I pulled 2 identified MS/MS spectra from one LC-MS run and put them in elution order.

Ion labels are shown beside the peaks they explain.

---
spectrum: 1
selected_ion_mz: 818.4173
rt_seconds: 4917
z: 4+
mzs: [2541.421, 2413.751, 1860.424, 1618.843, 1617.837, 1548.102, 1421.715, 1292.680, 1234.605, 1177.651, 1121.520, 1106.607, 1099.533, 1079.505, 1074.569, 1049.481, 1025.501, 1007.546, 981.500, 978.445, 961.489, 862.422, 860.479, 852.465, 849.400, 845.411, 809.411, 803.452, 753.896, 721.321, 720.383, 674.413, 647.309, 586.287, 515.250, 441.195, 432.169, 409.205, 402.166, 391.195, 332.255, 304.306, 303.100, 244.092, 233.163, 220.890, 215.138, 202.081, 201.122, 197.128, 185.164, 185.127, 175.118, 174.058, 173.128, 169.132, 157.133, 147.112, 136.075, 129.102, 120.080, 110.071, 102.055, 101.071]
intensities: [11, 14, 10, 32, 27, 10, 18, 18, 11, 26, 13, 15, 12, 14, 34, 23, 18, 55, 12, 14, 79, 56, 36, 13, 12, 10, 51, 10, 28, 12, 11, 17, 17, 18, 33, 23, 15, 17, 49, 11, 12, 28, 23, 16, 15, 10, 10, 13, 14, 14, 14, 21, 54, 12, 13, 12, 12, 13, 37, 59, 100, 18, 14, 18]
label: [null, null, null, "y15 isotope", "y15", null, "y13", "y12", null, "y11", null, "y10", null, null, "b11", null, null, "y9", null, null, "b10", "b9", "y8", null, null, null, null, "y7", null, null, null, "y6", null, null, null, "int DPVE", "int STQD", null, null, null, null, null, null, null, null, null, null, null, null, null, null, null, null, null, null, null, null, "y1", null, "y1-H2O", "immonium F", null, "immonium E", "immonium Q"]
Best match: KSSTGSISNVLFSTQDPVEDAVFGEATNLKK with an M+1 precursor (85%) or KSSTGSISNVLFSTQ[Deamidated]DPVEDAVFGEATNLKK (5%)
Deamidation and a 13C precursor both add about 1 Da.
Modifications: none
Molecular formula: C142H229N37O51
From protein: DENN domain-containing protein 4C (DENND4C, Q5VZ89)
Taxon: Homo sapiens

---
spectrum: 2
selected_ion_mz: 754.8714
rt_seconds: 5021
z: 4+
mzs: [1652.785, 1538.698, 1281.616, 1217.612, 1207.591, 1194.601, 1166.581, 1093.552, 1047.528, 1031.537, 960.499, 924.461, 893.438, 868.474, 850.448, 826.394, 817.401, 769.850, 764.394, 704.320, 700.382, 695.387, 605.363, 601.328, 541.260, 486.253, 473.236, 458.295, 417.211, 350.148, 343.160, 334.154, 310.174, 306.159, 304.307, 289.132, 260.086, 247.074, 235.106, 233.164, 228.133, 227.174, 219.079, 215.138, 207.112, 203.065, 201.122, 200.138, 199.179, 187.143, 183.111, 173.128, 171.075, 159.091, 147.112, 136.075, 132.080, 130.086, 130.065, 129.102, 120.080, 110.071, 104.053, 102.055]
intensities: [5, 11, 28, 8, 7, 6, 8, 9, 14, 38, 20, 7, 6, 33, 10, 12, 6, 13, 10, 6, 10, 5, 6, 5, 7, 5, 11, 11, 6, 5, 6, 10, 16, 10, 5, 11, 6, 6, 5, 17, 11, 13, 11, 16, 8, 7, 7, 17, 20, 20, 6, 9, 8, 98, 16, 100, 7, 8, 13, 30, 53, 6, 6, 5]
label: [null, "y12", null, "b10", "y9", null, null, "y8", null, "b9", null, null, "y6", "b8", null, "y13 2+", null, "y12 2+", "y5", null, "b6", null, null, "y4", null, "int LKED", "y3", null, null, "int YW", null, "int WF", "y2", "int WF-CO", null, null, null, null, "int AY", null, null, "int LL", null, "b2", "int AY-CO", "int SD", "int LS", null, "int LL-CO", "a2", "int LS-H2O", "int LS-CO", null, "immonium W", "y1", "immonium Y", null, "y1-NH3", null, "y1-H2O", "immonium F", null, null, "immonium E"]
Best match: TLLKEDPAYWFLSDENSLEYKYYK with an M+1 precursor (99%)
Modifications: none
Molecular formula: C143H203N29O43
From protein: SURP and G-patch domain-containing protein 2 (SUGP2, Q8IX01)
Taxon: Homo sapiens

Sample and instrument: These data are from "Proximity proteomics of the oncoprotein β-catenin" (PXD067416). Taxon: Homo sapiens. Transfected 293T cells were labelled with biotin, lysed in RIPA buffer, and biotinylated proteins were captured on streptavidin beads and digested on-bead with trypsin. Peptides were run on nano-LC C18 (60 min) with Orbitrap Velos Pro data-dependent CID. Sample details: strain: HEK293T; material: cells, streptavidin pull-down of biotinylated proteins; treatment: biotin; dose: 500 µM biotin; time: 0.5 h biotin labelling; medium: DMEM with 10% fetal bovine serum. The protein sample was treated with trypsin for digestion. The fragmentation method was HCD, and the measurements were made on LTQ Orbitrap Velos.